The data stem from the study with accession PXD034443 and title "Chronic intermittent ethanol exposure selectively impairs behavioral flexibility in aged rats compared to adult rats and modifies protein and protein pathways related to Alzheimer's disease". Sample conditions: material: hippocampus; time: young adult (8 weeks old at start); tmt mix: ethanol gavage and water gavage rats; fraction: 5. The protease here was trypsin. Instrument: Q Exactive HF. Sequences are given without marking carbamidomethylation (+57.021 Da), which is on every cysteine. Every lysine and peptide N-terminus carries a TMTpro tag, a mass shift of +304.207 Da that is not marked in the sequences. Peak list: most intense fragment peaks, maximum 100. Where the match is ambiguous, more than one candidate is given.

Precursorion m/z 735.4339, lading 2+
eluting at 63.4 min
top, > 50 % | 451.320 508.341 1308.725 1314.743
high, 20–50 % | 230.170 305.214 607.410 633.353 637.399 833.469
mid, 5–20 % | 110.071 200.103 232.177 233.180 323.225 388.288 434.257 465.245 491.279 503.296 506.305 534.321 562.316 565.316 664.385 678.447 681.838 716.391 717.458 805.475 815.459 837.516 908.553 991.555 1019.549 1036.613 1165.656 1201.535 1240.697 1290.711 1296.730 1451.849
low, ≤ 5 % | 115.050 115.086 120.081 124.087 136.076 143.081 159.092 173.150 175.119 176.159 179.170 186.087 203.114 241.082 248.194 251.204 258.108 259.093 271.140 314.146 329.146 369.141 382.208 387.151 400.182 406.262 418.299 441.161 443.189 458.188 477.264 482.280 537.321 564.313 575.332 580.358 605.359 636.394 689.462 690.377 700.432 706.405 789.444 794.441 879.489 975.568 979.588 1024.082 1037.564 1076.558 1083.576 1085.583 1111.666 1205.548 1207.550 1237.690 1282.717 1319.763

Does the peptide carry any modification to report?
No.

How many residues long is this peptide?
The peptide is 8 residues long.

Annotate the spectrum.
451.320: y1, 637.399: y2, 833.469: b6, 305.214: cleaved tag, 633.353: b4, 562.316: b3, 434.257: b1, 815.459: b6-H2O, 837.516: y4, 1019.549: b7, 1036.613: y7, 716.391: b5-H2O, 908.553: y5, 805.475: a6, 534.321: a3, 200.103: internal-GAA, 491.279: b2, 991.555: a7, 605.359: a4, 406.262: a1, 979.588: y6, 159.092: immonium W

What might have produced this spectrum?
EGAATVWK
Chance of being right: 99%

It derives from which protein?
Transporter (Slc6a2, A6KD51), residues 122 to 129 (not unique: other genes encoding it, 1).

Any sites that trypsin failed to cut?
Count: 0.